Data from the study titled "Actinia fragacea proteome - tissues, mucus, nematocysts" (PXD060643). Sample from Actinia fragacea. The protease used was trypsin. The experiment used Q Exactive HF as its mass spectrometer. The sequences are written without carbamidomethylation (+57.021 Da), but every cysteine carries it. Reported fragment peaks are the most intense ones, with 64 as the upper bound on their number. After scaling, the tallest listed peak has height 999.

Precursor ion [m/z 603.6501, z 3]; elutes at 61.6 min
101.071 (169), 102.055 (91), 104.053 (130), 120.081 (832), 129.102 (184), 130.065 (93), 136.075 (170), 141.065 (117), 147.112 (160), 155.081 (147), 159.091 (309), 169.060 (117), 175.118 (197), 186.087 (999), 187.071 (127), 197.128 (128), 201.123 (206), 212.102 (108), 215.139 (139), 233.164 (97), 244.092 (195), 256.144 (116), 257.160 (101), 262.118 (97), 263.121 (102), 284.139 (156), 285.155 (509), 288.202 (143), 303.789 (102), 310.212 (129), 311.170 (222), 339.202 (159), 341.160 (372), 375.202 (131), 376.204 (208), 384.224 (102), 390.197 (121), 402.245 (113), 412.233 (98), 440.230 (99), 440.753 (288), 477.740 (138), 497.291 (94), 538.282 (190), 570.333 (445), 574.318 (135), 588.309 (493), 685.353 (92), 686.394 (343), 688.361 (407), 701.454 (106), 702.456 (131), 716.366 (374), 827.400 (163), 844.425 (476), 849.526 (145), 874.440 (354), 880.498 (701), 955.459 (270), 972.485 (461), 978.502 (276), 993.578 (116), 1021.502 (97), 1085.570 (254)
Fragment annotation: y1 +R (175.118) | y2 +L (288.202) | y3 +N (402.245) | y5 +GE (588.309) | y6 +Q (716.366) | y7 +Q (844.425) | y8 +Q (972.485) | y9 +I (1085.570) | b2 +AN (186.087) | b3 +V (285.155) | b4 +V (384.224) | y7-NH3 (827.400) | y8-NH3 (955.459) | y8-H2O²⁺ (477.740) | b2-NH3 (169.060) | a3 (257.160) | int(GPW) (341.160) | int(VGPW) (440.230) | Imm-Q (101.071) | Imm-E (102.055) | Imm-W (159.091)
Candidate: ANVVGPWIQQQGENLR (99%)
Mods: none; Molecular formula: C79H125N25O24; Intensity explained: 41%; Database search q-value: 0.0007; Source protein: Alpha-actinin-1-like (LOC116297027, A0A6P8HXB0); Residues: 627-642; Neutral mass: 1807.928 Da